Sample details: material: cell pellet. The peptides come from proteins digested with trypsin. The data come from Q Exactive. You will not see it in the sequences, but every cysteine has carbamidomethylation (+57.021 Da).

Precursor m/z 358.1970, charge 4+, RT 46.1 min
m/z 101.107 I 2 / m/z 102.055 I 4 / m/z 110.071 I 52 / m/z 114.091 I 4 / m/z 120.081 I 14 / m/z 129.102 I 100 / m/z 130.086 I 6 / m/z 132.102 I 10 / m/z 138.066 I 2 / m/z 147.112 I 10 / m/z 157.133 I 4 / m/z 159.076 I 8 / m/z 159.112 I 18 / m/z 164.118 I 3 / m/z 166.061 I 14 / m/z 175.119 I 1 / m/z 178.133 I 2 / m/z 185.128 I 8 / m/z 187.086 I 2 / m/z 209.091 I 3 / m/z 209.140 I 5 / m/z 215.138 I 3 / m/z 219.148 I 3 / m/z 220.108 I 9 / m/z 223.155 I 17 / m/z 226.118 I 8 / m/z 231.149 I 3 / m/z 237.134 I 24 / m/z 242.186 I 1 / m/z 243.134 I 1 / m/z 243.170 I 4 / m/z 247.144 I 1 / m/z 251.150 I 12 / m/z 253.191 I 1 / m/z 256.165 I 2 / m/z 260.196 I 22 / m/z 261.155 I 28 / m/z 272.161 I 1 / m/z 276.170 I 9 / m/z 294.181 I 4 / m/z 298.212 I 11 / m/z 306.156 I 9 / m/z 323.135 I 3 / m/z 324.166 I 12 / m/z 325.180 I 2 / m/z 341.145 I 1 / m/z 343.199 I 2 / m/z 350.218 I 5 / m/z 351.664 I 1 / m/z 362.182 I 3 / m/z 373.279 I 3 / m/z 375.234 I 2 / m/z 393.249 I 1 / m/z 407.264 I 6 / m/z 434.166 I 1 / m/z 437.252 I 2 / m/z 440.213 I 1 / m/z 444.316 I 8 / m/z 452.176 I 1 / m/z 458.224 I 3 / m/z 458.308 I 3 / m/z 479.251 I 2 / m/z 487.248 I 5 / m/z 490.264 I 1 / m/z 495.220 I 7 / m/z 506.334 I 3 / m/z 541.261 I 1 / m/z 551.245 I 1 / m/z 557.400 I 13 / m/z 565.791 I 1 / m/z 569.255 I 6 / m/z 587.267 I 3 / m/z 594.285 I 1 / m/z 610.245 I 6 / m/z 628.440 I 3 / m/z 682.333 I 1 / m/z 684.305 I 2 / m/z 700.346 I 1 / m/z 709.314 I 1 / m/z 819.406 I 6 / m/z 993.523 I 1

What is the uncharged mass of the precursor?
Taking the proton mass 1.00728 off the m/z and then multiplying by 4 gives 1428.759 Da.

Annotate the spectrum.
110.07 H immonium; 260.20 y2; 159.11 a2; 120.08 F immonium; 324.17 b3; 132.10 y1; 306.16 b3-H2O; 495.22 HIED internal; 407.26 y3; 350.22 VHI internal; 114.09 y1-H2O; 243.17 y2-NH3; 102.06 E immonium; 506.33 y4; 458.22 DDKV internal; 343.20 DKV internal; 375.23 y6++; 437.25 b4; 101.11 K immonium; 242.19 y2-H2O; 490.26 DKVF internal; 993.52 y8

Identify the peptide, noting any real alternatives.
SVHIEDDKVFKL
Estimated probability: 99%

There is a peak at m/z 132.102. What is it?
The ion observed at m/z 132.102 is y1. It represents the last residue (L), charge 1+.

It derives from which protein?
Nucleotide sugar dehydrogenase (HMPREF9195_00266, A0AA87NT00, Treponema medium), residues 429 to 440.